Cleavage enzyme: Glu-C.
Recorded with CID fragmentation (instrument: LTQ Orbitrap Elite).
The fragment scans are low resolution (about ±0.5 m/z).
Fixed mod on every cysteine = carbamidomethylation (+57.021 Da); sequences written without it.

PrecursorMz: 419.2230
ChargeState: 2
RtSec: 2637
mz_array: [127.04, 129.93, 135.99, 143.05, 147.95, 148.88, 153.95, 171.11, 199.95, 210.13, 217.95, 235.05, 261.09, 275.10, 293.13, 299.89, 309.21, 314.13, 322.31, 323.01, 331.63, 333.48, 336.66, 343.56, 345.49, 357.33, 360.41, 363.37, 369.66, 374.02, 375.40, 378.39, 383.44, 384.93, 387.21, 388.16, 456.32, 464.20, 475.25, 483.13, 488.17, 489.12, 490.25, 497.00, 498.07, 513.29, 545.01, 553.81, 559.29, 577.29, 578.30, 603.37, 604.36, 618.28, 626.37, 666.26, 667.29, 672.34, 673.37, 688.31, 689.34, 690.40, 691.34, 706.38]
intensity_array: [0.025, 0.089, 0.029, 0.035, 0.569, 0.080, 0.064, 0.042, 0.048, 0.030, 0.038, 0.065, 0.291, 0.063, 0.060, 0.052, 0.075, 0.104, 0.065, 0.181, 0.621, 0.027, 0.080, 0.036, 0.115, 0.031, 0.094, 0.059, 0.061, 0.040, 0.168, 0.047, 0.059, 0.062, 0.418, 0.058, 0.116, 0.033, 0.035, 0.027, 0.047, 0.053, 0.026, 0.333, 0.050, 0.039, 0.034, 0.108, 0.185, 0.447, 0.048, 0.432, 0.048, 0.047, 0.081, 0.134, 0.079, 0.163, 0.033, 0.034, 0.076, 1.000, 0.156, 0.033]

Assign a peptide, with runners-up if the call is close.
SM(ox)KTIIE - secure, 99%

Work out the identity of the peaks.
y1 147.95
y2 261.09
y4 475.25
y5 603.37
b2 235.05
b4 464.20
b5 577.29
b6 690.40
b5-H2O 559.29
b6-H2O 672.34
b5 M+1 578.30
y5 M+1 604.36
b6 M+1 691.34